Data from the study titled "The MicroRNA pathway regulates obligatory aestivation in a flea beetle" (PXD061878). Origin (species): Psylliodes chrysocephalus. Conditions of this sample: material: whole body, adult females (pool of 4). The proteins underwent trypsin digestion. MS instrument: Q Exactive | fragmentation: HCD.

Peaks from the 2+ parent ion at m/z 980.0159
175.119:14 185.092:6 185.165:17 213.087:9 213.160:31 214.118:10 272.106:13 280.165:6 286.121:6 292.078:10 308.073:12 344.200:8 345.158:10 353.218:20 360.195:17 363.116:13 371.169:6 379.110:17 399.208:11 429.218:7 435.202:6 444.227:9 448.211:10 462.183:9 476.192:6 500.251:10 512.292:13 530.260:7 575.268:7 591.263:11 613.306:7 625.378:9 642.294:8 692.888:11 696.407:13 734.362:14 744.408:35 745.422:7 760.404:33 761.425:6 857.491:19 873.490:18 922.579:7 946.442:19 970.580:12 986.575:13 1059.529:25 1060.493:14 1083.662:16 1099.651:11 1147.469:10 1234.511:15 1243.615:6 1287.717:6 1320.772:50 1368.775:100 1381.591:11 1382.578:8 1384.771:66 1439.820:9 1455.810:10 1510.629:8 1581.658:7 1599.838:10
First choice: IVMC[Carbamidomethyl]APGM[Oxidation]LILPVIMER [probable, 95%]
Error: -2.7 ppm | Explained intensity: 35% | Source protein: Sidoreflexin (PSYICH_LOCUS7714, A0A9P0CYQ5) | Location: 231-247
Peaks accounted for:
175.119 14 y1
185.092 6 ?
185.165 17 a2
213.087 9 ?
213.160 31 b2
214.118 10 ?
272.106 13 ?
280.165 6 ?
286.121 6 ?
292.078 10 ?
308.073 12 ?
344.200 8 b3
345.158 10 ?
353.218 20 ?
360.195 17 ?
363.116 13 MC[Carbamidomethyl]A internal
371.169 6 ?
379.110 17 ?
399.208 11 ?
429.218 7 ?
435.202 6 y3
444.227 9 ?
448.211 10 ?
462.183 9 VMC[Carbamidomethyl]A internal
476.192 6 ?
500.251 10 ?
512.292 13 ?
530.260 7 ?
575.268 7 b5
591.263 11 ?
613.306 7 ?
625.378 9 ?
642.294 8 ?
692.888 11 y12^2
696.407 13 ?
734.362 14 ?
744.408 35 y6
745.422 7 ?
760.404 33 ?
761.425 6 ?
857.491 19 y7
873.490 18 ?
922.579 7 ?
946.442 19 ?
970.580 12 y8
986.575 13 ?
1059.529 25 ?
1060.493 14 ?
1083.662 16 y9
1099.651 11 ?
1147.469 10 ?
1234.511 15 ?
1243.615 6 ?
1287.717 6 y11
1320.772 50 y12-CH4SO
1368.775 100 ?
1381.591 11 ?
1382.578 8 ?
1384.771 66 y12
1439.820 9 ?
1455.810 10 y13
1510.629 8 ?
1581.658 7 ?
1599.838 10 ?